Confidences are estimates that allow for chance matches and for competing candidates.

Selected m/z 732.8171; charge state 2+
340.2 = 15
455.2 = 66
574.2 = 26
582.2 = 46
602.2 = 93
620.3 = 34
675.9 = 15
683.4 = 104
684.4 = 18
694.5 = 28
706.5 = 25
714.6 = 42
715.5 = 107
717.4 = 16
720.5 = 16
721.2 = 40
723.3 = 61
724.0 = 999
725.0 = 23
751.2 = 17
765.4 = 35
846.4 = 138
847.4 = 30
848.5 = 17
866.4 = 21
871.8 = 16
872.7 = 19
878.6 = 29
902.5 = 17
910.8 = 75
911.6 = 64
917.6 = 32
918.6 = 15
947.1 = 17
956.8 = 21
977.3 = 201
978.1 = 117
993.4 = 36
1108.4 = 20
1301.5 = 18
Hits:
* QPMDFYTC(+57.02)QFK [almost certain]
Modified residues: carbamidomethylation on C8; Formula: C66H93N15O19S2; Theoretical neutral mass: 1463.6214 Da; Precursor error: -1.2 ppm; Cleavages seen: 6 of 10
Peak labels: 582.2 = y4+; 683.4 = y5+; 846.4 = y6+; 993.4 = y7+; 1108.4 = y8+; 620.3 = y9++; 455.2 = b4-NH3+; 602.2 = b5-NH3+; 765.4 = b6-NH3+; 866.4 = b7-NH3+; 724.0 = p-H2O++; 684.4 = y5+ M+1; 847.4 = y6+ M+1

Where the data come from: The specimen is from Magallana gigas. Cleavage enzyme: trypsin. Fragments were measured at unit resolution, so match them within 0.5 m/z.